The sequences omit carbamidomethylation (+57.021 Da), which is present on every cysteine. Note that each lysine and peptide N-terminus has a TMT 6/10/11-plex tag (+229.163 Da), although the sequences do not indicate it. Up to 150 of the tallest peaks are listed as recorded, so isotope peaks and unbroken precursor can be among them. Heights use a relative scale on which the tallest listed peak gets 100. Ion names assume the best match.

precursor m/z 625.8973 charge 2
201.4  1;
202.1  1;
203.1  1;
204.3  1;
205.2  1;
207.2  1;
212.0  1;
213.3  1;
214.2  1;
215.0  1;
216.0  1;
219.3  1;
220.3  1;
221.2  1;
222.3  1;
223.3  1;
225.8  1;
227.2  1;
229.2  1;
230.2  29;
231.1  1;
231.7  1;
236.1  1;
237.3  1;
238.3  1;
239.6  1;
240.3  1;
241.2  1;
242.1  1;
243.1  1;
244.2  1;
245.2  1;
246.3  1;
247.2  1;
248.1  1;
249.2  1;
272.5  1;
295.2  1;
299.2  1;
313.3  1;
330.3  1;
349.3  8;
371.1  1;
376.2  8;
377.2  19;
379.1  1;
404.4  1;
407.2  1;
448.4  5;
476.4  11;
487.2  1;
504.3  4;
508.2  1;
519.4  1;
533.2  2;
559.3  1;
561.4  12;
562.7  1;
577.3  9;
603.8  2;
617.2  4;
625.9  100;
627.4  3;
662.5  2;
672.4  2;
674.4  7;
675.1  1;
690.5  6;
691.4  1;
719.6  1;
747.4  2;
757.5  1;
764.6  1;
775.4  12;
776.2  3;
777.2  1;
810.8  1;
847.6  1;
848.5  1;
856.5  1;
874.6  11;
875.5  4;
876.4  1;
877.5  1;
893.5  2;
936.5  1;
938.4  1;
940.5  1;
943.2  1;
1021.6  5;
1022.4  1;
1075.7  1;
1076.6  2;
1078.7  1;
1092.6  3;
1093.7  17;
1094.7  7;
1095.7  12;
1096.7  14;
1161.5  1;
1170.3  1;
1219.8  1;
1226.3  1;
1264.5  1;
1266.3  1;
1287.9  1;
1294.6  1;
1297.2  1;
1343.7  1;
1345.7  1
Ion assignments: 349.3 a1, 376.2 y1, 377.2 b1, 448.4 a2, 476.4 b2, 487.2 y2-NH3, 504.3 y2, 559.3 b3-H2O, 561.4 y3, 577.3 b3, 617.2 parent-H2O^2, 672.4 b4-H2O, 674.4 y4, 690.5 b4, 691.4 b4 M+1, 747.4 b5, 757.5 y5-H2O, 775.4 y5, 847.6 a6, 874.6 y6, 875.5 b6, 876.4 b6 M+1
Candidates:
1) FVTLGQK - 0.99
Monoisotopic mass: 1249.7800 Da
Bond coverage: 6 of 6
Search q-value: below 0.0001
Protein: Mucin 17, cell surface associated (Muc17, E9PWP7)
Protein positions: 4332-4338
Stretches of unproven order: none

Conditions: Organism(s): Mus musculus. Digestion was done with trypsin. MS used: Orbitrap Eclipse. Fragments were measured at unit resolution, so match them within 0.5 m/z.